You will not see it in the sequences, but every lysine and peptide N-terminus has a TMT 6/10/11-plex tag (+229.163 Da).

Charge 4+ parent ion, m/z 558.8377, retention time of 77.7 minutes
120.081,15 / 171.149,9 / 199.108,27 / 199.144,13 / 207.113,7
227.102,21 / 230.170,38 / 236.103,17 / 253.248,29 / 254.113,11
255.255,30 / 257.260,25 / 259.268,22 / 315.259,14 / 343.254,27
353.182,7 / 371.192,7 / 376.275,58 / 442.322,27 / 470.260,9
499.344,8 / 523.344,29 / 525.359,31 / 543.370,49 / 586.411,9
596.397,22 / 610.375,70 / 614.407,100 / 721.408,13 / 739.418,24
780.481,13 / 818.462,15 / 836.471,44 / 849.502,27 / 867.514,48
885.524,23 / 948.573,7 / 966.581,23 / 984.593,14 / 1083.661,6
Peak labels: y1+ 376.275; y2+ 523.344; y3+ 610.375; y4+ 739.418; y5+ 836.471; b1+ 343.254; b2+ 442.322; b3+ 543.370; b4+ 614.407; b7+ 885.524; b8+ 984.593; b9+ 1083.661; y4-H2O+ 721.408; y5-H2O+ 818.462; b3-H2O+ 525.359; b4-H2O+ 596.397; b6-H2O+ 780.481; b7-H2O+ 867.514; b8-H2O+ 966.581; a1+ 315.259; a4+ 586.411; int(VV-CO) 171.149; int(TP) 199.108; int(VV) 199.144; int(PE) 227.102; int(PSSV) 371.192; int(PSSVV) 470.260; Imm-F 120.081; intact tag 230.170
Best match: IVTAPSSVVVLTPESFK, high, 99%
Modifications: only the fixed ones
Chemical formula: C98[13C]8H176N20[15N]2O29
Share of listed intensity explained: 81%
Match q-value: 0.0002
Protein: protein disulfide-isomerase (KIW84_064444, A0A9D4WBQ9)
Species: Pisum sativum
Precursor neutral mass: 2231.322 Da
Residues the ladder does not order: P5-S7, V10-T12

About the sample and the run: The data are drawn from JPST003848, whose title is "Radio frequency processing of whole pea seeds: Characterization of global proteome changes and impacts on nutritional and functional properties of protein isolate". The material is from Lathyrus oleraceus subsp. oleraceus. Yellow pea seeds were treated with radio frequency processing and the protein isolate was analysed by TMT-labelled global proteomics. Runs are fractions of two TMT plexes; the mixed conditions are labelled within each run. Sample conditions: material: seed protein isolate. Protease: trypsin. These spectra were measured on Q Exactive.